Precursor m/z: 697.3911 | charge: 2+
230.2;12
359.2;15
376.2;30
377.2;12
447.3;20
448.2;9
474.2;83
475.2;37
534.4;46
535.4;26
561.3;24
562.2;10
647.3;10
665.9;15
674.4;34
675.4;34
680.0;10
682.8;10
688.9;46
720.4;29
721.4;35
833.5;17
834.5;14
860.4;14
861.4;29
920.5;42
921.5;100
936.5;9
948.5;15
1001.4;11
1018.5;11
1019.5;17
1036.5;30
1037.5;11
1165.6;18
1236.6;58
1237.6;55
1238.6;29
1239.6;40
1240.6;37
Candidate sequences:
1. [TMT6plex]-EDSLWSAK[TMT6plex], almost certain
Formula: C57[13C]8H102N12[15N]2O19
Calculated mass: 1392.7655 Da
Intensity explained: 34%
Cleavages seen: 7 of 7
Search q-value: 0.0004
Protein's organism: Homo sapiens
Measured neutral mass: 1392.768 Da
Stretches of unproven order: none
Fragment annotation:
230.2;12 <?>
359.2;15 <b1>
376.2;30 <y1>
377.2;12 <?>
447.3;20 <y2>
448.2;9 <?>
474.2;83 <b2>
475.2;37 <?>
534.4;46 <y3>
535.4;26 <?>
561.3;24 <b3>
562.2;10 <b3+i>
647.3;10 <?>
665.9;15 <?>
674.4;34 <b4>
675.4;34 <?>
680.0;10 <?>
682.8;10 <?>
688.9;46 <?>
720.4;29 <y4>
721.4;35 <?>
833.5;17 <y5>
834.5;14 <?>
860.4;14 <b5>
861.4;29 <?>
920.5;42 <y6>
921.5;100 <?>
936.5;9 <?>
948.5;15 <?>
1001.4;11 <?>
1018.5;11 <b7>
1019.5;17 <?>
1036.5;30 <?>
1037.5;11 <?>
1165.6;18 <?>
1236.6;58 <?>
1237.6;55 <?>
1238.6;29 <?>
1239.6;40 <?>
1240.6;37 <?>

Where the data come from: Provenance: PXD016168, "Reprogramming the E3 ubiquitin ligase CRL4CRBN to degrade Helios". Organism: Homo sapiens. Recorded for this sample: run type: fraction series; strain: Jurkat; material: cells; health: T-cell acute lymphoblastic leukemia cell line; time: 4 hours; tmt channels: vehicle (DMSO) x3, ALV1 1 µM, ALV2 1 µM; fraction: 2. Proteins were digested with trypsin. Measured on Orbitrap Fusion Lumos (CID). Fragments were measured at unit resolution, so match them within 0.5 m/z.